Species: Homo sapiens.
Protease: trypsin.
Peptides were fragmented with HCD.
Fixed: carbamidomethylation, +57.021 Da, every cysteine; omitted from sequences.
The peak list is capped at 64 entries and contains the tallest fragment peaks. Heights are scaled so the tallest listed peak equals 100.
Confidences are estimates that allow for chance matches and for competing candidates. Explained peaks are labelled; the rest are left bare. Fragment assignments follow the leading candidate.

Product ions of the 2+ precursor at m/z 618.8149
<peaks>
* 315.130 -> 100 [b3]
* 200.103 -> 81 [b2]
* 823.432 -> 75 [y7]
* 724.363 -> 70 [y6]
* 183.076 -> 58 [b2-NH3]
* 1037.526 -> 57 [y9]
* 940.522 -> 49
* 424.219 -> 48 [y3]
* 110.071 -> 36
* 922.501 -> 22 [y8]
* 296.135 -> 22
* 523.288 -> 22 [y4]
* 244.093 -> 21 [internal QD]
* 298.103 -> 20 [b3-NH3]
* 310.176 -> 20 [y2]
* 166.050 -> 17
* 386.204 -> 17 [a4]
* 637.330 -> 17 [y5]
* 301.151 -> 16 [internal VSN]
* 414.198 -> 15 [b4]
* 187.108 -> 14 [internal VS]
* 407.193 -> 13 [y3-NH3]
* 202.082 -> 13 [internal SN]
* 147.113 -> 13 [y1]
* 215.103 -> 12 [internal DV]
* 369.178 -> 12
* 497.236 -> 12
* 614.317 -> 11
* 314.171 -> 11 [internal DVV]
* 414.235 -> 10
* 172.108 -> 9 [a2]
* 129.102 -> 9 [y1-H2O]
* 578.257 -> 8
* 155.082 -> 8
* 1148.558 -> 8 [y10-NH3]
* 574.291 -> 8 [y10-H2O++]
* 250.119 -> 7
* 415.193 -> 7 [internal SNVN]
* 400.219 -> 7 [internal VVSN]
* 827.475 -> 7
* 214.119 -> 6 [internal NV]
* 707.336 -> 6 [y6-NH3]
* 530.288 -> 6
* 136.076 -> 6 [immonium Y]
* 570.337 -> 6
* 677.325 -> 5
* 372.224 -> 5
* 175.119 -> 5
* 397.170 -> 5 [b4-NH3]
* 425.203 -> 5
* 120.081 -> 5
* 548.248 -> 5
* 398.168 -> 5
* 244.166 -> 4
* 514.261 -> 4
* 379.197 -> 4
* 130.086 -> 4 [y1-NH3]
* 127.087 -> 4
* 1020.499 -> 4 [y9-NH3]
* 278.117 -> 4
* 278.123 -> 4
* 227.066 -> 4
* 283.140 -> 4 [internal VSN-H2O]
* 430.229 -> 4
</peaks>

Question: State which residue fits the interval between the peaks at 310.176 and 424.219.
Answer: It works out to 114.043, which fits asparagine (N) (residue mass 114.043).

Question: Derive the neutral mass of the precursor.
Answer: 1235.615 Da. Working: subtract the proton mass 1.00728 from the m/z, then multiply by 2.

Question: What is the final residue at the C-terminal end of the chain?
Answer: Lysine, i.e. K.

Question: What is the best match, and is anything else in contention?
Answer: AQDVVSNVNYK
Match probability: 0.99